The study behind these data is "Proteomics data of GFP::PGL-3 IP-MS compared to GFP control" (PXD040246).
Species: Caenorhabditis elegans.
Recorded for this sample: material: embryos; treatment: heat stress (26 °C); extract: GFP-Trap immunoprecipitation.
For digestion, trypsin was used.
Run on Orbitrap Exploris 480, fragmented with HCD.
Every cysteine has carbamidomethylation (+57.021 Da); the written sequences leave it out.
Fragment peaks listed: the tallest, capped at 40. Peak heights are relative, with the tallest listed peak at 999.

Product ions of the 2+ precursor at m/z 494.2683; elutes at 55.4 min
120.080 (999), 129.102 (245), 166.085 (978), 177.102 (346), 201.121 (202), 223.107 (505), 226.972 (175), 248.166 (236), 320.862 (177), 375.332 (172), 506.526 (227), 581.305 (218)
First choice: KFSAFLAGF (confidence 90%)
Elemental formula: C50H70N10O11
Calculated mass: 986.5226 Da
Precursor mass error: -0.5 ppm
Share of listed intensity explained: 60%
Cleavages seen: 3 of 8
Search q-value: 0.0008
Protein: Bis(5'-nucleosyl)-tetraphosphatase [asymmetrical] (ndx-4, Q9U2M7)
Residues: 130-138
Measured neutral mass: 986.522 Da
Residues the ladder does not order: K1-F5, L6-A7
What each peak is: 120.08 (imm(F)); 166.09 (y1); 223.11 (y2); 581.31 (b5)